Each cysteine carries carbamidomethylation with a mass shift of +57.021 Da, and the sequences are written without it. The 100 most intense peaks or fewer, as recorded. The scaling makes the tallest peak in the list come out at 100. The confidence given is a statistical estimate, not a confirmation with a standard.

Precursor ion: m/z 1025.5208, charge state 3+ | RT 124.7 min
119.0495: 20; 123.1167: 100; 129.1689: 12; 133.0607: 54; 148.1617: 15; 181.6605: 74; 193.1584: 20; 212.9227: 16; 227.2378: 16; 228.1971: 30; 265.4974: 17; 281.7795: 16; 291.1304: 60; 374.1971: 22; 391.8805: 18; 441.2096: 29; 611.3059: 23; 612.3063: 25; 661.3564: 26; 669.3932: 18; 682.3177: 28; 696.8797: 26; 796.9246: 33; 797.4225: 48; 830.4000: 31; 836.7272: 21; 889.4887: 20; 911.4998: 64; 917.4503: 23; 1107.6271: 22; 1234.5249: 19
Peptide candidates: {"LNSLLQGGQPVDVAEAIAYFASPASNAVTGN": "weak"}
Neutral mass: 3073.541 Da
Peak labels: 133.0607 y1 | 291.1304 y3 | 441.2096 internal-PASNA | 611.3059 internal-PVDVAE | 669.3932 b6 | 830.4000 y9 | 911.4998 b9 | 1107.6271 b11

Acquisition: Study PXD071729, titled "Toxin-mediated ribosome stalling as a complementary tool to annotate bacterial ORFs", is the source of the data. The sample was obtained from Mycobacterium tuberculosis H37Rv. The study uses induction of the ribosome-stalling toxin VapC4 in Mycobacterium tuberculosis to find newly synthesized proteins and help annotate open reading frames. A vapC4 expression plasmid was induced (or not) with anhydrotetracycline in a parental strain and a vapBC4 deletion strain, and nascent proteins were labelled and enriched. The protein sample was treated with trypsin for digestion. Which instrument? Orbitrap Eclipse.